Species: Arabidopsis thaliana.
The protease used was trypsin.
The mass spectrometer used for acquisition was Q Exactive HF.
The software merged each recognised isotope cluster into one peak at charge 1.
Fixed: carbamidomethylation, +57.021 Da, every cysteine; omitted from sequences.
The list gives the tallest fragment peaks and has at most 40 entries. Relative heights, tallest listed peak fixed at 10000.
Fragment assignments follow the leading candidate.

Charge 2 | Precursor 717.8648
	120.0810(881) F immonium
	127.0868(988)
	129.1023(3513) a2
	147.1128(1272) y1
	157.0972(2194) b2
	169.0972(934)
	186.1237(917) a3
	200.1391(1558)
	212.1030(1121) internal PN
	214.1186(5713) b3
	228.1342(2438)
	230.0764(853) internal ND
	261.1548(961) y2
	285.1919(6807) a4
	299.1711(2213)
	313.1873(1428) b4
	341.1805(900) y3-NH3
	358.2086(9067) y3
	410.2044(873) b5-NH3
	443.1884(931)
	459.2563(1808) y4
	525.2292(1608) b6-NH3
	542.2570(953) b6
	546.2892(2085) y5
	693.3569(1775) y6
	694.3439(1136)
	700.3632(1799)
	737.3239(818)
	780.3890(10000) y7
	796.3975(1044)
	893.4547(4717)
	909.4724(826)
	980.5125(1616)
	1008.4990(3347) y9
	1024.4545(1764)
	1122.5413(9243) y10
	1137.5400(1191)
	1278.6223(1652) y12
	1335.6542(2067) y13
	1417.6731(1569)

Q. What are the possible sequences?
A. VGGVNDISFSTPNK - very strong

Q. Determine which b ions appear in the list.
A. b2, b3, b4 and b6.

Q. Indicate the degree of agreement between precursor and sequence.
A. The calculated m/z is 717.8648, so the error is 0.0 ppm.